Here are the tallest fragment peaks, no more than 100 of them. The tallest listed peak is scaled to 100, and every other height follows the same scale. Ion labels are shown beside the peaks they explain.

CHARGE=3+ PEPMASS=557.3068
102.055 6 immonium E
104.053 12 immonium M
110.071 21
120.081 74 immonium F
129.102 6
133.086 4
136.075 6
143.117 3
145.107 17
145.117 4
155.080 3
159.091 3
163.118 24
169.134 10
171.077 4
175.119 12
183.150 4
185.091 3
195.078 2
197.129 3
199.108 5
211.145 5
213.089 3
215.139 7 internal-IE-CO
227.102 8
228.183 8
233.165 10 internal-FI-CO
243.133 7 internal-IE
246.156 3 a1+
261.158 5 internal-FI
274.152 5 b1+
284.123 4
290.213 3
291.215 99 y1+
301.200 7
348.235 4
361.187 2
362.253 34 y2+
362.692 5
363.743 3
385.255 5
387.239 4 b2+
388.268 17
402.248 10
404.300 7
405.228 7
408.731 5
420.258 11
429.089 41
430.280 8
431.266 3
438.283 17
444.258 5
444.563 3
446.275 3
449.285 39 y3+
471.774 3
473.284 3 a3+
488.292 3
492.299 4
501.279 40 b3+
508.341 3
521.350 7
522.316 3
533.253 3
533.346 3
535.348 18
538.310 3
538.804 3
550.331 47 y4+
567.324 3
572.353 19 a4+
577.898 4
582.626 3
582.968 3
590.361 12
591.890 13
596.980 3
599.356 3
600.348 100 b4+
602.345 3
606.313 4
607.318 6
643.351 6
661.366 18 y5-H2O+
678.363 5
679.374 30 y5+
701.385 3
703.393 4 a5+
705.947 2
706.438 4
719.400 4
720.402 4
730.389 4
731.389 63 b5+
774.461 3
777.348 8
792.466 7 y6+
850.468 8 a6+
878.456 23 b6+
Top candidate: [iTRAQ4plex]-ELNVMFIETSAK[iTRAQ4plex] - 99%
PTMs: an iTRAQ 4-plex tag on the N-terminus and an iTRAQ 4-plex tag on K12
Precursor mass error: -0.9 ppm
Backbone bonds with an ion: 11 of 11
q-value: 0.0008
Protein: Ras-related protein Rab-6A (RAB6A, P20340)
Position in protein: 147-158
Species: Homo sapiens
Neutral mass: 1668.899 Da
Stretches of unproven order: none

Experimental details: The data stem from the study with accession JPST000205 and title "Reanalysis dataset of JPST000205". Species: Homo sapiens. Sample details: strain: HCT116; material: cells; health: colorectal cancer; itraq mix: metastatic clone (116, 117) vs non-metastatic parent clone (114, 115). Digestion protease: trypsin. Note that the instrument was LTQ Orbitrap Velos.